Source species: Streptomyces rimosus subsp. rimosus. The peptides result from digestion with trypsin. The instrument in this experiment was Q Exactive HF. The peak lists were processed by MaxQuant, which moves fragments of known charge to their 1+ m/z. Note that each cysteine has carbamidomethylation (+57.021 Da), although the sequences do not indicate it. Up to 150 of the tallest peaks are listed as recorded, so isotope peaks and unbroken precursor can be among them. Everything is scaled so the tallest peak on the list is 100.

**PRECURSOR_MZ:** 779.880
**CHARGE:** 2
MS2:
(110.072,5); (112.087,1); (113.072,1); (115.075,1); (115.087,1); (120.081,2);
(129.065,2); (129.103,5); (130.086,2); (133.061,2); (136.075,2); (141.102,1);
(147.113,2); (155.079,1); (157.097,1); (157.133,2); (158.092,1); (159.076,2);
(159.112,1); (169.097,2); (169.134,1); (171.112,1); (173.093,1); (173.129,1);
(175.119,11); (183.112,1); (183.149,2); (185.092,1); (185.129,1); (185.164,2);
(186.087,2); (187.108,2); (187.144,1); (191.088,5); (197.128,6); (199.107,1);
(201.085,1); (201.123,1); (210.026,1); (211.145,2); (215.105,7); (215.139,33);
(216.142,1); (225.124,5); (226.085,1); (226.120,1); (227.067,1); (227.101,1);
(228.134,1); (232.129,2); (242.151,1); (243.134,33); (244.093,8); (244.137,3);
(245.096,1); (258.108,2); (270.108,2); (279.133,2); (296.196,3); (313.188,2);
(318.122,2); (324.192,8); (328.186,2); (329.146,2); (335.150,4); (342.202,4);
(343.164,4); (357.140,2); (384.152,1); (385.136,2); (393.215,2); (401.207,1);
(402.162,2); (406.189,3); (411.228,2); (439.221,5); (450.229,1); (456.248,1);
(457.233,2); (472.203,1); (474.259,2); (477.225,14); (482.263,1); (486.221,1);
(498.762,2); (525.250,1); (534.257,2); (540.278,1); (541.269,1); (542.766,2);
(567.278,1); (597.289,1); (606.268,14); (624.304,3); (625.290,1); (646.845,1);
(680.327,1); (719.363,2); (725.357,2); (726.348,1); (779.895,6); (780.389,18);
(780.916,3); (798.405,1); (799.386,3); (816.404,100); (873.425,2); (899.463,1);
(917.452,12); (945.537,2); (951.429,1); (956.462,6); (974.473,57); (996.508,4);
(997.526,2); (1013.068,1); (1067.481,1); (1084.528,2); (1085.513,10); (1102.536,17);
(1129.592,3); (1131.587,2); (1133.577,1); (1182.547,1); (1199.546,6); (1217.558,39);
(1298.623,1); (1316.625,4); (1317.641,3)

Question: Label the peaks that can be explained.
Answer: 175.119: y1 +R; 335.150: y2 +C; 406.189: y3 +A; 477.225: y4 +A; 606.268: y5 +E; 816.404: y7 +PI; 917.452: y8 +T; 974.473: y9 +G; 1102.536: y10 +Q; 1217.558: y11 +D; 1316.625: y12 +V; 243.134: b2 +EL; 342.202: b3 +V; 457.233: b4 +D; 158.092: y1-NH3; 318.122: y2-NH3; 799.386: y7-NH3; 450.229: y8-H2O++; 956.462: y9-H2O; 1084.528: y10-H2O; 1085.513: y10-NH3; 542.766: y10-H2O++; 1199.546: y11-H2O; 1298.623: y12-H2O; 225.124: b2-H2O; 324.192: b3-H2O; 439.221: b4-H2O; 567.278: b5-H2O; 624.304: b6-H2O; 625.290: b6-NH3; 215.139: a2; 159.076: internal GT; 171.112: internal TP-CO; 173.093: internal EA-CO; 183.149: internal PI-CO; 186.087: internal QG; 187.108: internal VD-CO; 199.107: internal TP; 201.085: internal EA; 211.145: internal PI; 215.105: internal VD; 244.093: internal DQ; 328.186: internal LVD; 343.164: internal VDQ; 402.162: internal DQGT; 456.248: internal LVDQ; 482.263: internal PIEAA; 112.087: imm(R-NH3); 216.142: a2 M+1; 244.137: b2 M+1; 245.096: internal DQ M+1

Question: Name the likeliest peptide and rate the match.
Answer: ELVDQGTPIEAACR, confident, 99%

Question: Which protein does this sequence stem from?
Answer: Heat shock protein HspR (hspR3, A0ABY3ZF99), residues 68 to 81.

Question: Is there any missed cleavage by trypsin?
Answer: The peptide contains none.